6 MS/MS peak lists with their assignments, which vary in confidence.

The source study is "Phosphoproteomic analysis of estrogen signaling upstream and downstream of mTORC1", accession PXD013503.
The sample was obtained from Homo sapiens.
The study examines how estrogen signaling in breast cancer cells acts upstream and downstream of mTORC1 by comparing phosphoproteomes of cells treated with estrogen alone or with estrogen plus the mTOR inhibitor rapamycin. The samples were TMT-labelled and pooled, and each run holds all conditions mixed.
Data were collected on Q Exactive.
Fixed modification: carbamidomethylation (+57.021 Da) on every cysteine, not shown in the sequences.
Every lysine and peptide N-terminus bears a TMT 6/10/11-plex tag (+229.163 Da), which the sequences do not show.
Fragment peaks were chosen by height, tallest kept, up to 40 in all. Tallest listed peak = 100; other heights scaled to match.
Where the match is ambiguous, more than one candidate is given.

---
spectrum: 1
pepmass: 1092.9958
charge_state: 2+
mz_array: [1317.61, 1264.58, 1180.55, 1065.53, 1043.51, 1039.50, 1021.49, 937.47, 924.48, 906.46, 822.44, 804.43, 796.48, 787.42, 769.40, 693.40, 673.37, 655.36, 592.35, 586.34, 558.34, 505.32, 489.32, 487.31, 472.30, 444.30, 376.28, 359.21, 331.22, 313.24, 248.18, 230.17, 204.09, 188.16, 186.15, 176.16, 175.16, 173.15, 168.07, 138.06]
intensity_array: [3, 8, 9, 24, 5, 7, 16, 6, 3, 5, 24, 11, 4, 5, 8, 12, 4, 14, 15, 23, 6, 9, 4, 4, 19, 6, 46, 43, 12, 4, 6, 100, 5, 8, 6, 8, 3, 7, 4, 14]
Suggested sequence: ELNS(+79.97)NHDGADETSEK isolated at M+1
ID confidence: very high, 99%
Modified residues: phosphorylation on S4 | Bond coverage: 12 of 14 | Order not shown by the fragments: S4-N5, G8-A9
What each peak is:
376.28  y(1)
505.32  y(2)
592.35  y(3)
693.40  y(4)
822.44  y(5)
937.47  y(6)
1065.53  y(8)
1180.55  y(9)
1317.61  y(10)
359.21  b(1)
472.30  b(2)
586.34  b(3)
487.31  y(2)-H2O
804.43  y(5)-H2O
655.36  b(4)-H3PO4
769.40  b(5)-H3PO4
906.46  b(6)-H3PO4
1021.49  b(7)-H3PO4
1264.58  b(10)-H3PO4
331.22  a(1)
444.30  a(2)
558.34  a(3)
1043.51  precursor-H3PO4++
230.17  cleaved tag

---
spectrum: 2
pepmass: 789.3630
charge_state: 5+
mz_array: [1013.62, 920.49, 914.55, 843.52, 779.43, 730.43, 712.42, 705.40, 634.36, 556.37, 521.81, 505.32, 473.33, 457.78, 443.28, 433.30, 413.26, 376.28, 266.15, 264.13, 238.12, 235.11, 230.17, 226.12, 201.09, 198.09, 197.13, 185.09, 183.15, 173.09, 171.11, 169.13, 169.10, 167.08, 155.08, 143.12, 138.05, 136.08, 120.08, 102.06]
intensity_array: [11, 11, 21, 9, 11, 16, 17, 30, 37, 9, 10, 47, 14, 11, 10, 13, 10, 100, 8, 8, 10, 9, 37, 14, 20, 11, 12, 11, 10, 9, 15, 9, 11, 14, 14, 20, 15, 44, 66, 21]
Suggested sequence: no reliable match

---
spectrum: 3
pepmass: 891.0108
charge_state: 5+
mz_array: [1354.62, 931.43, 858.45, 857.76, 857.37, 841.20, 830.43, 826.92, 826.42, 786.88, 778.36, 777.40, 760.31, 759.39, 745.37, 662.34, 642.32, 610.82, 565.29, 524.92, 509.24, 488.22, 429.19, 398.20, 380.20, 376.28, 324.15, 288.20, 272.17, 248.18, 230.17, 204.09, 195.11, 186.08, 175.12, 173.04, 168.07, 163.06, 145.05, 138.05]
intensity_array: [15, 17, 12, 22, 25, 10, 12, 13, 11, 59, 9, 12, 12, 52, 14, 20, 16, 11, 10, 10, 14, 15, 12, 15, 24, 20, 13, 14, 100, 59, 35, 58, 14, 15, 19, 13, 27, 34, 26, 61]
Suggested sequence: no confident match

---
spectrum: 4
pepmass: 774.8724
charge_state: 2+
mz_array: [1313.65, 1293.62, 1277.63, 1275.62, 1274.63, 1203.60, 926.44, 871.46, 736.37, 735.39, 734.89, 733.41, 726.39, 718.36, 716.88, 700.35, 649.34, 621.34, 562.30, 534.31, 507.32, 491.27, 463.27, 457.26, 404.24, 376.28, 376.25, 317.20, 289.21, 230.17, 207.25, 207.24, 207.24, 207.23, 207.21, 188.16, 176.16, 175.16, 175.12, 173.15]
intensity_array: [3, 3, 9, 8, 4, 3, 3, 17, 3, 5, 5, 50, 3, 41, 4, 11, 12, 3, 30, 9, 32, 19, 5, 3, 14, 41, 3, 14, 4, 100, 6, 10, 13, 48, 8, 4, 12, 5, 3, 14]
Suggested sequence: SSSASS(+79.97)PEMK
ID confidence: very high, 98%
Modified residues: phosphorylation on S6 | Bond coverage: 8 of 9 | Protein: Serine/arginine repetitive matrix protein 2 (SRRM2, Q9UQ35) | Protein positions: 1419-1428 | Order not shown by the fragments: P7-E8
What each peak is:
376.28  y(1)
507.32  y(2)
733.41  y(4)
317.20  b(1)
404.24  b(2)
491.27  b(3)
562.30  b(4)
649.34  b(5)
718.36  b(6)-H3PO4
289.21  a(1)
463.27  a(3)
534.31  a(4)
621.34  a(5)
230.17  cleaved tag

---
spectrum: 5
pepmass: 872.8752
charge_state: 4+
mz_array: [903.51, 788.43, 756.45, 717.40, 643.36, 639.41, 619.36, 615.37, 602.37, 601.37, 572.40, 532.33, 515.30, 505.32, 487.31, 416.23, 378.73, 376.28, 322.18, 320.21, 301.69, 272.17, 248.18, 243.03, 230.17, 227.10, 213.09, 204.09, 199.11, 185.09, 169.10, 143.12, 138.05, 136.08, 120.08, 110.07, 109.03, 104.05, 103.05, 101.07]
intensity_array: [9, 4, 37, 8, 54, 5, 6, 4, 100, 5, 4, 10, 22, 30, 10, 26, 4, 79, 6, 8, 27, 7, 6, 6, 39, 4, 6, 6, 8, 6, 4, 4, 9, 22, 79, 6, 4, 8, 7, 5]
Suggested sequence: no peptide assigned

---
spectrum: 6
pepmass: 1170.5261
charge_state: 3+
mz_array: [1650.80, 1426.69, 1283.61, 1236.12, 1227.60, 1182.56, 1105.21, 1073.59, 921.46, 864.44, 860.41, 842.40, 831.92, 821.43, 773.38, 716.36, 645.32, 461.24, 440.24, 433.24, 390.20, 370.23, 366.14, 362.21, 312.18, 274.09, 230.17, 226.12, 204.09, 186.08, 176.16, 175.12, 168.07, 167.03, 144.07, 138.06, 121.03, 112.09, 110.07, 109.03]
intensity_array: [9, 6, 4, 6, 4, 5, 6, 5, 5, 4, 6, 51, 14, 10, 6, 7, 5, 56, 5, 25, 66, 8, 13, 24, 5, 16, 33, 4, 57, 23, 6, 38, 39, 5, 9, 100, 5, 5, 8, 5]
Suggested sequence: no reliable match